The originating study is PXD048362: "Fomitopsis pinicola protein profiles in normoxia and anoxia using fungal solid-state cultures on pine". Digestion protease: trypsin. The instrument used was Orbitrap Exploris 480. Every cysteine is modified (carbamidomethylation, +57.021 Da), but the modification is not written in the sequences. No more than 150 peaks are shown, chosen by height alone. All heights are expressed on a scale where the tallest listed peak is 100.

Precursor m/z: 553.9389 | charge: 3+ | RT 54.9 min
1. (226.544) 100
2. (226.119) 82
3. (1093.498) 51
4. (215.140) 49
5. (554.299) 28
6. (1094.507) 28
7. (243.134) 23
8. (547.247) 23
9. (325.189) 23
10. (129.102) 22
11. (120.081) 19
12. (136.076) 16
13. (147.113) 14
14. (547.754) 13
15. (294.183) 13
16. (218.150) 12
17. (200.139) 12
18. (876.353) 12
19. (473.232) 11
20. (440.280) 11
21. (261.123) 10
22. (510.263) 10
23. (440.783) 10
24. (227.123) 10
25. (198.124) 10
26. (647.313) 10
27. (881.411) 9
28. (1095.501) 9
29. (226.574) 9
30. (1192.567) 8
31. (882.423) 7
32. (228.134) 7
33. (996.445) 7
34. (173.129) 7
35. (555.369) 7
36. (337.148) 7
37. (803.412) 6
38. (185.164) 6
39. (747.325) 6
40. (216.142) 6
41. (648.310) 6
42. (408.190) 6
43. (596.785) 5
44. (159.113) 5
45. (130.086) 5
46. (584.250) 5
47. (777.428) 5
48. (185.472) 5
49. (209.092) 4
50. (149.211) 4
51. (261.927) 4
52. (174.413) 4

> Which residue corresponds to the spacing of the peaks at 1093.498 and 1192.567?
Observed difference: 99.069. Matching residue: valine (V). Residue mass: 99.068.

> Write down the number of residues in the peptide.
It has 14 residues.

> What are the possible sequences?
1. IEPQVPDFSHYEAK 99%

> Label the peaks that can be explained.
m/z 120.081: F immonium
m/z 129.102: y1-H2O
m/z 130.086: y1-NH3
m/z 136.076: Y immonium
m/z 147.113: y1
m/z 200.139: y2-H2O
m/z 215.140: a2
m/z 216.142: a2 M+1
m/z 218.150: y2
m/z 243.134: b2
m/z 325.189: internal-PQV
m/z 473.232: y12+++
m/z 510.263: y4
m/z 547.247: y9++
m/z 584.250: internal-PDFSH
m/z 596.785: y10++
m/z 647.313: y5
m/z 881.411: y7
m/z 996.445: y8
m/z 1093.498: y9
m/z 1094.507: y9 M+1
m/z 1095.501: y9 M+2
m/z 1192.567: y10